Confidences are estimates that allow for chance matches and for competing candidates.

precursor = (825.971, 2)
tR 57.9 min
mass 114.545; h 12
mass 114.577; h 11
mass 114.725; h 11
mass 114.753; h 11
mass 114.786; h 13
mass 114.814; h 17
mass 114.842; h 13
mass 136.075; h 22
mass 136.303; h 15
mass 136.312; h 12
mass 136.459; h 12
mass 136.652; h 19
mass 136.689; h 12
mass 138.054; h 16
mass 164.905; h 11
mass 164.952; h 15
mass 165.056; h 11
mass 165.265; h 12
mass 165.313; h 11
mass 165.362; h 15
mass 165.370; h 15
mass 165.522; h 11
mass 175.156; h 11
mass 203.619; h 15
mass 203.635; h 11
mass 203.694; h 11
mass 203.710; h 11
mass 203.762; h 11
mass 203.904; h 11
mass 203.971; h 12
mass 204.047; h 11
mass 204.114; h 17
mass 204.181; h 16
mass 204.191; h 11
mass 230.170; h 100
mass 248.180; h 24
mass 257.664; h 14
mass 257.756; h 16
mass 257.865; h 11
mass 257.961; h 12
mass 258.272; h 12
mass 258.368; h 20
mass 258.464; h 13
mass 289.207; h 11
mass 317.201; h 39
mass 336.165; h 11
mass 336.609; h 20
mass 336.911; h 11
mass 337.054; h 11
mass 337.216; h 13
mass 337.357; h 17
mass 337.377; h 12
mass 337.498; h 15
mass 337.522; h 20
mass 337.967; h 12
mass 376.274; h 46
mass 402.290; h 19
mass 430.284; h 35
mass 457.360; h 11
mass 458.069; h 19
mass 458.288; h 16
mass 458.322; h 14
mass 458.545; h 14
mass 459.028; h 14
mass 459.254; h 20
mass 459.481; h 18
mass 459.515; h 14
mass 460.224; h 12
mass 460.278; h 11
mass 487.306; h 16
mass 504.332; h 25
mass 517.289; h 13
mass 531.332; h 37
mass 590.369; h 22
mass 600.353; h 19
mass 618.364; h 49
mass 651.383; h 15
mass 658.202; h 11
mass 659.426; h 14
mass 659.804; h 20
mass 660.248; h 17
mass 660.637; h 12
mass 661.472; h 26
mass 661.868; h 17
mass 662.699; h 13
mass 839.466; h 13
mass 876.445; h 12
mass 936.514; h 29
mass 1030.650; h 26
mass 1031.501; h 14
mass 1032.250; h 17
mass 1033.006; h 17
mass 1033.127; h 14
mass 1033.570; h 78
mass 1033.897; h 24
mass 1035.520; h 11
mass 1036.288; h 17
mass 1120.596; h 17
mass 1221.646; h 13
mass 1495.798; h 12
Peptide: (tmt)-SITSPPSTSSTK(tmt)
Match confidence: 99%
Molecular formula: C65[13C]8H125N15[15N]2O25
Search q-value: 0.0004
Taxon: Mus musculus
Neutral mass: 1649.927 Da
Order taken from the database: S7-T8, S9-T11
Assigned peaks: 230.170 [intact tag]; 289.207 [a1]; 317.201 [b1]; 376.274 [y1]; 402.290 [a2]; 430.284 [b2]; 517.289 [y8^2+]; 531.332 [b3]; 590.369 [a4]; 600.353 [b4-H2O]; 618.364 [b4]; 651.383 [y4]; 839.466 [y6]; 936.514 [y7]; 1033.570 [y8]; 1120.596 [y9]; 1221.646 [y10]

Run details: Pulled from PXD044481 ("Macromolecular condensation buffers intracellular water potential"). The material is from Mus musculus. The sample: material: primary lung fibroblasts; tmt channels: control, hypoosmotic, hyperosmotic, low temperature, high temperature (duplicates) mixed in one run. Enzyme used for proteolysis: trypsin. Tandem mass spectra were obtained on Q Exactive by means of HCD fragmentation.